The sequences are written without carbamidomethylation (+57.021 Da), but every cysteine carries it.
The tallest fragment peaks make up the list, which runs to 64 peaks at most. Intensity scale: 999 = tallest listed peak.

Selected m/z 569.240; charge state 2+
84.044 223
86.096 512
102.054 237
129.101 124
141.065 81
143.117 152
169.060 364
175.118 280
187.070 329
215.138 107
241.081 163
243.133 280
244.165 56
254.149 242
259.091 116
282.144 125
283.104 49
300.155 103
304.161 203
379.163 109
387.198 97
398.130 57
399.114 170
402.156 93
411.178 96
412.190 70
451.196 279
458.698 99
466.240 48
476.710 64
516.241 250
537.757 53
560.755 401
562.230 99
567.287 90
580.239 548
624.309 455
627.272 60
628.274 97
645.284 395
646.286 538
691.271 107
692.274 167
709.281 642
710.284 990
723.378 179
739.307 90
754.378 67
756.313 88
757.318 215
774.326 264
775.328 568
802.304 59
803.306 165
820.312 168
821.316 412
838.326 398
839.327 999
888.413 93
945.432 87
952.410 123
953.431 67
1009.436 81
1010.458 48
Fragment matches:
- y5, 709.28
- y4, 580.24
- immonium L/I, 86.10
- y6, 838.33
- y5-64, 645.28
- b2-18, 169.06
- b2, 187.07
- y1, 175.12
- y3, 451.20
- y6-64, 774.33
- y4-64, 516.24
- a1, 102.05
- immonium E-18, 84.04
- y2, 304.16
- y6-18, 820.31
- b3-18, 282.14
- y5-18, 691.27
- b3, 300.16
- y4-18, 562.23
- y3-64, 387.20
Top candidate: EGLEEEM[Oxidation]ER, 99%
Modifications: oxidation on M7
Formula: C44H72N12O21S
Theoretical neutral mass: 1136.4656 Da
Matched intensity: 40%
Source protein: pyruvate dehydrogenase (acetyl-transferring) (KIW84_072048, A0A9D4VME0)
Residues whose order the peaks leave open: E1-G2

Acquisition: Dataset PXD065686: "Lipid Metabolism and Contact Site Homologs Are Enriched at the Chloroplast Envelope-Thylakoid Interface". The biological material was derived from Lathyrus oleraceus. Sample details: material: chloroplast membrane fraction; extract: sucrose gradient membrane fraction, in-gel tryptic digest. Protease for the digest: trypsin. Tandem mass spectra were obtained on Orbitrap Eclipse.